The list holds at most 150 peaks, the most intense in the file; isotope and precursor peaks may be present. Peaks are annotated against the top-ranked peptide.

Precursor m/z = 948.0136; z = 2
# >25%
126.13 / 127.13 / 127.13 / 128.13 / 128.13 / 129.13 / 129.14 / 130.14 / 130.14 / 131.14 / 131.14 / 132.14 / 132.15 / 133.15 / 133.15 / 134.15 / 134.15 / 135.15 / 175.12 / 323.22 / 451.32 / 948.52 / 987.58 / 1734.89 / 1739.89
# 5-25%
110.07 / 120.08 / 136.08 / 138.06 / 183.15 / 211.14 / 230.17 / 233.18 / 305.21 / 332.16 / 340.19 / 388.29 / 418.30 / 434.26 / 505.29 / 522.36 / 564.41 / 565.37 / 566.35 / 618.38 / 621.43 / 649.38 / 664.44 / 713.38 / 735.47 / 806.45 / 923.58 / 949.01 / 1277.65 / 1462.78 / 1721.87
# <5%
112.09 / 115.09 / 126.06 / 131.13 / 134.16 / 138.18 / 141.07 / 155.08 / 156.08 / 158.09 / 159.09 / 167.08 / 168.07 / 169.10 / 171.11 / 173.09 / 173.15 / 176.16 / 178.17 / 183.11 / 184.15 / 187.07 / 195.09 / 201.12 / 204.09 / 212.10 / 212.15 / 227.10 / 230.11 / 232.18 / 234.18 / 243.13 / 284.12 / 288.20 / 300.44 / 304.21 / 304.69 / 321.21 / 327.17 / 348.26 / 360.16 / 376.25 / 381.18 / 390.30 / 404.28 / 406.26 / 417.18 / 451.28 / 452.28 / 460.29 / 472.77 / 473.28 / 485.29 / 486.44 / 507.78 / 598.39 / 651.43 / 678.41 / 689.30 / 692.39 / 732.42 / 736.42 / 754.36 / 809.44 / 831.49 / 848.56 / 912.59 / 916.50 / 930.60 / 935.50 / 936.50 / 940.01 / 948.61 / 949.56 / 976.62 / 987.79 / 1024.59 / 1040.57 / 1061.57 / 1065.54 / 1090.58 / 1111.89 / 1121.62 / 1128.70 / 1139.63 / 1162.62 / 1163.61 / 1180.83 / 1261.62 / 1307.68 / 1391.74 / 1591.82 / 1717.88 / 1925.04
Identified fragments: 129.13 -> reporter, 132.15 -> reporter, 131.14 -> reporter, 127.13 -> reporter, 128.13 -> reporter, 130.14 -> reporter, 130.14 -> reporter, 134.15 -> reporter, 128.13 -> reporter, 133.15 -> reporter, 133.15 -> reporter, 126.13 -> reporter, 131.14 -> reporter, 129.14 -> reporter, 132.14 -> reporter, 134.15 -> reporter, 127.13 -> reporter, 135.15 -> reporter, 175.12 -> y1+, 305.21 -> cleaved tag, 434.26 -> b1+, 120.08 -> imm(F), 1277.65 -> y11+, 505.29 -> b2+, 806.45 -> y7+, 618.38 -> b3+, 406.26 -> a1+, 732.42 -> b4+, 134.16 -> reporter, 131.13 -> reporter, 935.50 -> y8+, 158.09 -> y1-NH3+, 831.49 -> b5+, 112.09 -> imm(R-NH3), 460.29 -> y4+, 1163.61 -> y10+, 1307.68 -> b9+
Proposed peptide: [+304.2071]-EAINVEQ[+0.9840]AFQTIAR [95%]
Mods: a TMTpro tag on the N-terminus and deamidation on Q7
Theoretical neutral mass: 1894.0121 Da
Precursor error: +0.3 ppm
Explained intensity: 71%
Bonds covered: 10 of 13
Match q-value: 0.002
From protein: Ras-related protein Rab-7a (RAB7A, P51149)
Protein positions: 158-171
Species: Homo sapiens
Precursor neutral mass: 1894.013 Da
Order taken from the database: A8-F9, T11-A13

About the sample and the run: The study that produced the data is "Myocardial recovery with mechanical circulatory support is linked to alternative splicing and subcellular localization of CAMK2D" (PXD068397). Species of origin: Homo sapiens. The protease here was trypsin. The instrument was Q Exactive HF-X. Charge deconvolution was applied to those fragments whose charge was readable.